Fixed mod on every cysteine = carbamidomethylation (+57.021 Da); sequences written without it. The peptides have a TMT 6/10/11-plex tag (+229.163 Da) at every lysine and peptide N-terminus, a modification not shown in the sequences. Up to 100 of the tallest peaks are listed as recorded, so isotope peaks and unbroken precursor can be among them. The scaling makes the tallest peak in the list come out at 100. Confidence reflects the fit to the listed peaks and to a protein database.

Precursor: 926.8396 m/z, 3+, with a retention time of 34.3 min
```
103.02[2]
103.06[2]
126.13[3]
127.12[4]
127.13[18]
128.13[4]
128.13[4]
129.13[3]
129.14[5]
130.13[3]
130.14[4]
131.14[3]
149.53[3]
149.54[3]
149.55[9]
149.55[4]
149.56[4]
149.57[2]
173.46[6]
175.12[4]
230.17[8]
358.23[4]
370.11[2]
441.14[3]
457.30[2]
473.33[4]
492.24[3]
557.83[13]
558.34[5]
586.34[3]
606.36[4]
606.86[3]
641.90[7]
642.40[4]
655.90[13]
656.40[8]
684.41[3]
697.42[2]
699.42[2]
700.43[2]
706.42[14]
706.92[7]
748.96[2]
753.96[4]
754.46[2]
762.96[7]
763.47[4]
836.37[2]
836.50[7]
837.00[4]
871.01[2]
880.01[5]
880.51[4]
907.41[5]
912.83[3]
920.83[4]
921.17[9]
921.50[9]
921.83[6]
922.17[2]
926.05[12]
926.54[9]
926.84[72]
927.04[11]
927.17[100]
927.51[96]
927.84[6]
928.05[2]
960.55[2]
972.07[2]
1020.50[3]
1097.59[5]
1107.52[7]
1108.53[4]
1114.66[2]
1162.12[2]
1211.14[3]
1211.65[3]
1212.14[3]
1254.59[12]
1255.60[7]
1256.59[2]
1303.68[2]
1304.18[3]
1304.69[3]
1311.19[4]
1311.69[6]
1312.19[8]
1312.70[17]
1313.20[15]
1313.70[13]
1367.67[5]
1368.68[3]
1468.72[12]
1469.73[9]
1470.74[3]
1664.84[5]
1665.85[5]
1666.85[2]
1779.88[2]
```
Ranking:
#1 QVEGKNPVTIFSLATNEMWR (near certain, 99%)
Molecular formula: C119[13C]8H202N30[15N]2O35S; Theoretical neutral mass: 2777.4940 Da; Error: +1.1 ppm; Protein match: Single-stranded DNA-binding protein, mitochondrial (SSBP1, Q04837); Protein positions: 47-66
Fragment annotation: 175.12 y1, 492.24 y3, 836.37 y6, 907.41 y7, 1020.50 y8, 1107.52 y9, 1254.59 y10, 1367.67 y11, 1468.72 y12, 1664.84 y14, 1211.14 y19++, 358.23 b1, 457.30 b2, 586.34 b3, 1114.66 b6, 557.83 b6++, 606.36 b7++, 655.90 b8++, 706.42 b9++, 762.96 b10++, 836.50 b11++, 880.01 b12++, 972.07 b14++, 697.42 b9-H2O++, 753.96 b10-H2O++, 871.01 b12-H2O++, 920.83 precursor-H2O+++, 921.17 precursor-NH3+++, 926.84 precursor+++, 230.17 intact tag, 126.13 tag reporter, 127.12 tag reporter, 127.13 tag reporter, 128.13 tag reporter, 128.13 tag reporter, 129.13 tag reporter, 129.14 tag reporter, 130.13 tag reporter, 130.14 tag reporter, 131.14 tag reporter, 558.34 b6++ isotope, 606.86 b7++ isotope, 656.40 b8++ isotope, 706.92 b9++ isotope, 754.46 b10-H2O++ isotope, 763.47 b10++ isotope, 837.00 b11++ isotope, 880.51 b12++ isotope, 921.50 precursor-NH3+++ isotope, 921.83 precursor-NH3+++ 2nd isotope, 922.17 precursor-NH3+++ 3rd isotope, 927.17 precursor+++ isotope, 927.51 precursor+++ 2nd isotope, 927.84 precursor+++ 3rd isotope, 1108.53 y9 isotope, 1211.65 y19++ isotope, 1255.60 y10 isotope, 1256.59 y10 2nd isotope, 1368.68 y11 isotope, 1469.73 y12 isotope, 1470.74 y12 2nd isotope, 1665.85 y14 isotope, 1666.85 y14 2nd isotope

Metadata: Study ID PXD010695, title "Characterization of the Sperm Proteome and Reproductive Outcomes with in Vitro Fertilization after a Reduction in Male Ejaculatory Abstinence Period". Sampled organism(s): Homo sapiens. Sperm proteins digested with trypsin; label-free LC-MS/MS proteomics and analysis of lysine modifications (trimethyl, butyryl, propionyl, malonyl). Conditions of this sample: material: sperm from semen; clinical group: normal. Digestion protease: trypsin. The peptide ions were fragmented by HCD; the mass spectrometer was Orbitrap Fusion.